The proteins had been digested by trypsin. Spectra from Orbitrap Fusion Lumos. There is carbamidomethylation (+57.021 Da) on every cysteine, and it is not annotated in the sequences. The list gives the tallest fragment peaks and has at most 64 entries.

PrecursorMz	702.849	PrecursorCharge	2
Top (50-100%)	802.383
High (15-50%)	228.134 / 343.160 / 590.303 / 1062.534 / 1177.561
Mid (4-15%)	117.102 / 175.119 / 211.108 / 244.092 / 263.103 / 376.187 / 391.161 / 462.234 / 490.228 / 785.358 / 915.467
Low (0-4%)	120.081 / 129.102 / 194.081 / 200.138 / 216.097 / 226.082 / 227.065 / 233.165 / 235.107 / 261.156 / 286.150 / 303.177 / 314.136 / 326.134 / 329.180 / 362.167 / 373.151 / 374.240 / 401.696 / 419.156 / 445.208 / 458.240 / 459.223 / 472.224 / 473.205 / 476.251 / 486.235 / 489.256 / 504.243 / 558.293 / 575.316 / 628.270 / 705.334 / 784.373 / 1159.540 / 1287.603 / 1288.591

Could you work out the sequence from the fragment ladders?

The neutral mass of the precursor (m/z 702.849, 2+) is 1403.683 Da.

With water plus a proton (19.018) as the starting point, the y ladder from the C-terminus reads:
y1 175.119: +156.101 = R
y2 303.177: +128.058 = Q
y3 489.256: +186.079 = W
y4 590.303: +101.047 = T
y5 705.334: +115.031 = D
y6 802.383: +97.049 = P
y7 915.467: +113.084 = L/I
y8 1062.534: +147.067 = F
y9 1177.561: +115.027 = D
Remaining mass between the last y ion and MH+: 227.13 = a gap that could be A + R, or L/I + N, or Q + V

The b series goes from the N-terminus, and its starting value is a proton (1.007):
b2 228.134: +227.127 = a gap that could be A + R, or L/I + N, or Q + V
b3 343.160: +115.026 = D
b4 490.228: +147.068 = F

Together the steps give [227.127]DFLPDTWQR, with each open stretch written as its mass. Each L may be isoleucine.

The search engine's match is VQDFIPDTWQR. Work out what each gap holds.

227.127 = VQ (calculated 227.127)
The peptide's calculated mass is 1403.683 Da.

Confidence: 0.99
Matched peaks: imm. F = 120.081 | y1+ = 175.119 | a2+ = 200.138 | b2-NH3+ = 211.108 | QD-CO internal = 216.097 | b2+ = 228.134 | DF-CO internal = 235.107 | QD internal = 244.092 | DF internal = 263.103 | y2-NH3+ = 286.150 | y2+ = 303.177 | PDT internal = 314.136 | b3-NH3+ = 326.134 | b3+ = 343.160 | DFI internal = 376.187 | QDF internal = 391.161 | y6++ = 401.696 | y7++ = 458.240 | a4+ = 462.234 | b4-NH3+ = 473.205 | y3+ = 489.256 | b4+ = 490.228 | QDFI internal = 504.243 | y4+ = 590.303 | PDTWQ internal = 628.270 | y5+ = 705.334 | y6-H2O+ = 784.373 | y6-NH3+ = 785.358 | y6+ = 802.383 | y7+ = 915.467 | y8+ = 1062.534 | y9+ = 1177.561 | y10-H2O+ = 1287.603 | y10-NH3+ = 1288.591